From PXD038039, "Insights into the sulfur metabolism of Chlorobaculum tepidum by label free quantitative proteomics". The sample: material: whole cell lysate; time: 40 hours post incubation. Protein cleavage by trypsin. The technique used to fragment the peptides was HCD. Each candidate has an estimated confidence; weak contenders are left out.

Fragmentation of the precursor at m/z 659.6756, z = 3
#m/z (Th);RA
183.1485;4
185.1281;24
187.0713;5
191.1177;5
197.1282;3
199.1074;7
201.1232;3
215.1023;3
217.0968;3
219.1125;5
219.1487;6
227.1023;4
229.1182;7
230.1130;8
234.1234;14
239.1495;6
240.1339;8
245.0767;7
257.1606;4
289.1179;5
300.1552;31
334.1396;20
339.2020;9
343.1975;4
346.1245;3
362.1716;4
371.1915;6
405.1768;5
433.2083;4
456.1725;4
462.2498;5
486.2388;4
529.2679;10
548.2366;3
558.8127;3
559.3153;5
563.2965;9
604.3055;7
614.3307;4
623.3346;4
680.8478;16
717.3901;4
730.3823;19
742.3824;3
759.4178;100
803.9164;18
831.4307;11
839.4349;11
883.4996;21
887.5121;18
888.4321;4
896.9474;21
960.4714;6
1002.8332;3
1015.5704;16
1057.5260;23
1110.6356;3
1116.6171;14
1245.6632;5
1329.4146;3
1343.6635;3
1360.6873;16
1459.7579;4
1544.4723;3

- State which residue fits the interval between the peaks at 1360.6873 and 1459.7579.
  For a gap of 99.0706, the match is valine (V), with residue mass 99.0684.

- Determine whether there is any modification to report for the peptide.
  Nope.

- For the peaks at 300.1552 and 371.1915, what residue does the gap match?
  The peaks are 71.0363 apart, matching alanine (A) with residue mass 71.0371.

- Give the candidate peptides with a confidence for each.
  1. ALDAFVDETQKPVTGMVR	99%

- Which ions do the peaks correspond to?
  y(4) (462.2498), y(5) (563.2965), y(7) (759.4178), y(8) (887.5121), y(9) (1015.5704), y(10) (1116.6171), y(10)^2 (558.8127), y(11) (1245.6632), y(11)^2 (623.3346), y(12) (1360.6873), y(12)^2 (680.8478), y(13) (1459.7579), y(13)^2 (730.3823), y(14)^2 (803.9164), y(15)^2 (839.4349), y(16)^2 (896.9474), b(2) (185.1281), b(3) (300.1552), b(4) (371.1915), y(2)-17 (257.1606), y(11)-18^2 (614.3307), y(12)-17 (1343.6635), y(16)-17^2 (888.4321), a(4) (343.1975), internal DA (187.0713), internal AF-28 (191.1177), internal PV (197.1282), internal VT (201.1232), internal VD (215.1023), internal AF (219.1125), internal LD (229.1182), internal TQ (230.1130), internal DE (245.0767), internal DAF (334.1396), internal DET (346.1245), internal FVD (362.1716), internal DAFV (433.2083), internal PVTGM (486.2388), y(10)^2 isotope (559.3153)

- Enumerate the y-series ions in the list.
  y4, y5, y7, y8, y9, y10, y11, y12, y13, y14, y15 and y16.

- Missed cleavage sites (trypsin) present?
  No missed cleavages.

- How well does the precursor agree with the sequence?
  +0.6 ppm, based on a calculated m/z of 659.6752.

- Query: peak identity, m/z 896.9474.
  m/z 896.9474 is assigned as y(16)^2, that is, the last 16 residues (DAFVDETQKPVTGMVR), charge 2+.